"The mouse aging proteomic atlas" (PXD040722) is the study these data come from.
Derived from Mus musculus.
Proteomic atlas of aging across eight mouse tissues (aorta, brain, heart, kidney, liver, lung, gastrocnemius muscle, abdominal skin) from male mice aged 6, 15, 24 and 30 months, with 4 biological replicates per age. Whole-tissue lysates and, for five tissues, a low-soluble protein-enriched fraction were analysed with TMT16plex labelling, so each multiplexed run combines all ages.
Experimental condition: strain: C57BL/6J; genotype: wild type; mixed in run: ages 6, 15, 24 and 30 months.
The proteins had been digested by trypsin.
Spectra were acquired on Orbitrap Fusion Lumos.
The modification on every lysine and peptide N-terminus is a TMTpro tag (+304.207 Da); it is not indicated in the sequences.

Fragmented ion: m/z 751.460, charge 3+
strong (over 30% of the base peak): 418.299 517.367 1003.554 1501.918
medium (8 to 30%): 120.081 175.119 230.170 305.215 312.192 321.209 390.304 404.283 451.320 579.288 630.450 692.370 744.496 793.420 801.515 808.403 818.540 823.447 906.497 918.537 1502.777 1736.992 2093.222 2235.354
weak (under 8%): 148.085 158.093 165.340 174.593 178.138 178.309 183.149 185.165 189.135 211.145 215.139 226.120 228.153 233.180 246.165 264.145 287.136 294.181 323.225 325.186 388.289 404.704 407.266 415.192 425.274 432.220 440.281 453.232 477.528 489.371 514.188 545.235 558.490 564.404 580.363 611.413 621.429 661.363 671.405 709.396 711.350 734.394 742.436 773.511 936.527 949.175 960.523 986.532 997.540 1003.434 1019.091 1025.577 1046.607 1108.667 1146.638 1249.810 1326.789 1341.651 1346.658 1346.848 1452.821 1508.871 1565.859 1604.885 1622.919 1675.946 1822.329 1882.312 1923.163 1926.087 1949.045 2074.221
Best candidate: none found